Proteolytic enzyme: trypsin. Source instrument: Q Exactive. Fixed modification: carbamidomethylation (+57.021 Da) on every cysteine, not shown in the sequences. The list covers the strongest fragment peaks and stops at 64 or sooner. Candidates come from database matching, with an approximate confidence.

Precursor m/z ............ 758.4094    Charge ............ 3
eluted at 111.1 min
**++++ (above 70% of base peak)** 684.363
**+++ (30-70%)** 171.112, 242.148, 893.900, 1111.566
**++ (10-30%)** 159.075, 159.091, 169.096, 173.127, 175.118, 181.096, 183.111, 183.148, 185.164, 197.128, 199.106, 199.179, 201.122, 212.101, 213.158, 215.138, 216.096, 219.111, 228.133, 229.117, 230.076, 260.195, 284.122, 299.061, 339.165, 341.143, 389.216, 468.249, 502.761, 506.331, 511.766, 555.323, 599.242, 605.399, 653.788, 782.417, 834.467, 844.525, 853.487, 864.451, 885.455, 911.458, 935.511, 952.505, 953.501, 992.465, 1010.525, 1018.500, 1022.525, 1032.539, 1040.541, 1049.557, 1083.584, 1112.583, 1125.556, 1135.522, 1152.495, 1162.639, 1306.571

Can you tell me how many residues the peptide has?
21 residues.

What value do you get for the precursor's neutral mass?
2272.206 Da, where the mass equals 3 times (m/z − 1.00728).

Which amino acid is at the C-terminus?
Lysine, symbol K.

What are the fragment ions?
y2 +LK (260.195), y4 +FV (506.331), y5 +V (605.399), y7 +ND (834.467), y8 +T (935.511), y9 +N (1049.557), y10 +L (1162.639), b5 (555.323), b6 +E (684.363), b9 +PTA (953.501), b10 +S (1040.541), b11 +A (1111.566), y9-NH3 (1032.539), b8-H2O (864.451), b9-H2O^2+ (468.249), b10-H2O (1022.525), b10-H2O^2+ (511.766)

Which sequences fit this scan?
RAVEVEPTASALNTNDVFVLK - confident

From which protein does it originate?
Scinderin like a (scinla, A0A671V506), residues 520 to 540.